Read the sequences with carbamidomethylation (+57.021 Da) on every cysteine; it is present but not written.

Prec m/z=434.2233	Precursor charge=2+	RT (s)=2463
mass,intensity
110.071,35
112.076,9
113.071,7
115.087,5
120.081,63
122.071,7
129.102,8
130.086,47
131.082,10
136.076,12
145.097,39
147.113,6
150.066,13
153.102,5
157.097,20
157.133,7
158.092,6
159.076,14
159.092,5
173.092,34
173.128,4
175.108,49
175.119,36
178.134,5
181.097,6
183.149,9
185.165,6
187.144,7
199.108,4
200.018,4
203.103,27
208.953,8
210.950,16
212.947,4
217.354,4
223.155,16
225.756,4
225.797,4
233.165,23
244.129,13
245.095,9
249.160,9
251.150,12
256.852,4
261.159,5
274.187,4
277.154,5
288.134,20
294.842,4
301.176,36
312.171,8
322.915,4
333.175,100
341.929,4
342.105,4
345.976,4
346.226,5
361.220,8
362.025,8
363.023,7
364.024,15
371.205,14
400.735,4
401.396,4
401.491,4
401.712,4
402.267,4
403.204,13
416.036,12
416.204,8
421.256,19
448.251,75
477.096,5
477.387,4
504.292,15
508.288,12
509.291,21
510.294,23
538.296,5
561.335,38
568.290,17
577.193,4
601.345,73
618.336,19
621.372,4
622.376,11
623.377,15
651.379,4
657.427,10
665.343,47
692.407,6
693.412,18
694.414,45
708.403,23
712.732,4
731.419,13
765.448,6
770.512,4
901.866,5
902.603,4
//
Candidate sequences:
1. TTPM[+15.9949]FVR | 0.99
Error: +0.0 ppm
Intensity explained: 33%
Bond coverage: 5 of 6
From protein: Catalase (A0A0F7SEQ8)
Protein's organism: Phaffia rhodozyma
Measured neutral mass: 866.432 Da
Stretches of unproven order: none
Peak labels: 333.175 = y5²⁺ | 601.345 = y5-CH4SO | 120.081 = imm. F | 175.108 = a2 | 665.343 = y5 | 301.176 = y5-CH4SO²⁺ | 175.119 = y1 | 203.103 = b2 | 421.256 = y3 | 568.290 = y4 | 504.292 = y4-CH4SO | 158.092 = y1-NH3 | 274.187 = y2

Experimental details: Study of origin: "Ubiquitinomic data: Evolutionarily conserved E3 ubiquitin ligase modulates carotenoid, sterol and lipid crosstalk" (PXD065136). Sample organism: Phaffia rhodozyma. The sample: strain: CBS 6938; material: cells; time: 12 h culture; extract: K-ε-GG ubiquitin remnant peptide enrichment. Digested with trypsin. The measurements used Q Exactive HF-X as the mass spectrometer and HCD for fragmentation.